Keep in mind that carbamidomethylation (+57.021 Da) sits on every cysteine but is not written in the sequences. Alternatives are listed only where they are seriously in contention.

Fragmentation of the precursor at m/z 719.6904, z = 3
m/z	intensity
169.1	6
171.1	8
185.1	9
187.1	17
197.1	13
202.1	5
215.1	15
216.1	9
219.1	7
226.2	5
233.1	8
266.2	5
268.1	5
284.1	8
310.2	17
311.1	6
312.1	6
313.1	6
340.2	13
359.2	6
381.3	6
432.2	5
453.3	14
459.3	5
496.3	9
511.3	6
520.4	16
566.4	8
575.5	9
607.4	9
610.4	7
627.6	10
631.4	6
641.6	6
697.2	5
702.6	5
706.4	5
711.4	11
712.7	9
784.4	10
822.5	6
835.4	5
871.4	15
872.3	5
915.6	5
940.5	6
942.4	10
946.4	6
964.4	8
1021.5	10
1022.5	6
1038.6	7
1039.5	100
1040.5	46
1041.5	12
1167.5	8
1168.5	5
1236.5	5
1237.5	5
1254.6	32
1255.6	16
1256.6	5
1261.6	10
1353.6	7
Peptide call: LTIFGNSAVSQPASSSNHSSR[Label:13C(6)15N(4)], probability 99%
Modified residues: a heavy SILAC label on R21
Calculated monoisotopic mass: 2156.0486 Da
Precursor error: +0.4 ppm
Matched intensity: 63%
What each peak is: y1+ (185.1); a2+ (187.1); b2-H2O+ (197.1); b2+ (215.1); b3-H2O+ (310.2); y3+ (359.2); y4+ (496.3); y10-H2O++ (511.3); y10++ (520.4); y5+ (610.4); y12++ (627.6); y6+ (697.2); y14++ (712.7); y7+ (784.4); b17-H2O++ (822.5); y8+ (871.4); y8+ iso1 (872.3); y18++ (915.6); y9+ (942.4); y10-H2O+ (1021.5); y10+ (1039.5); y10+ iso1 (1040.5); y11+ (1167.5); y11+ iso1 (1168.5); y12-H2O+ (1236.5); y12-NH3+ (1237.5); y12+ (1254.6); y12+ iso1 (1255.6); y13+ (1353.6)

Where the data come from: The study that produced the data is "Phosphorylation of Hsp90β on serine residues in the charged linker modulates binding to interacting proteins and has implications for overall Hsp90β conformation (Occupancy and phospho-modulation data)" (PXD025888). Origin (species): Homo sapiens. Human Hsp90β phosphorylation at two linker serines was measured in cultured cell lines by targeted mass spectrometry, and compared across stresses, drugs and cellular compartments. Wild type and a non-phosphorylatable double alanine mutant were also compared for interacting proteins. Mass spectrometer used: Orbitrap Fusion. Fragment masses are of low resolution, good to about 0.5 m/z.